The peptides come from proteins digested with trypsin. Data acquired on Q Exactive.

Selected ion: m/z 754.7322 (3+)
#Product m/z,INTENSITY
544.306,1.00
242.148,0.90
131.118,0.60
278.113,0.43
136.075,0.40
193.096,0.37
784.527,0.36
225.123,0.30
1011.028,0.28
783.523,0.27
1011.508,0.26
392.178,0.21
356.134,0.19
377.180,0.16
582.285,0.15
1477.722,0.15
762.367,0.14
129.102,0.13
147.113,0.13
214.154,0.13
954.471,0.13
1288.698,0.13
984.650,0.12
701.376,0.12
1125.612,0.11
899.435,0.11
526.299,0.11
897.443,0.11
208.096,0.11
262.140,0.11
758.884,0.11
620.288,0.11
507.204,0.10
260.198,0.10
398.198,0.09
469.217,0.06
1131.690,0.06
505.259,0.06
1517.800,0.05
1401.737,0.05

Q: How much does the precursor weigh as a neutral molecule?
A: Take the m/z, subtract 1.00728, multiply what remains by 3, and you get 2261.175 Da.

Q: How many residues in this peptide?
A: It has 18 residues.

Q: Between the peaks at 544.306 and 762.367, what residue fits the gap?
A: The residue mass of tryptophan (W) with dioxidation is 218.069, which matches the gap of 218.061.

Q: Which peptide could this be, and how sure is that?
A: LQLDYLDLYLIHW[Dioxidation]PGKDK (prob. 0.90)

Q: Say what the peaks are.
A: y1 (147.113) | y2 (262.140) | y5 (544.306) | y6 (762.367) | y7 (899.435) | y9 (1125.612) | y11 (1401.737) | y11(2+) (701.376) | y12(2+) (758.884) | y15(2+) (954.471) | y16(2+) (1011.028) | b2 (242.148) | y1-H2O (129.102) | y5-H2O (526.299) | b2-NH3 (225.123) | a2 (214.154) | int(HW[Dioxidation]) (356.134) | int(LDY) (392.178) | int(PGKD) (398.198) | int(IHW[Dioxidation]) (469.217) | int(LDYL) (505.259) | int(DYLD) (507.204) | imm(Y) (136.075)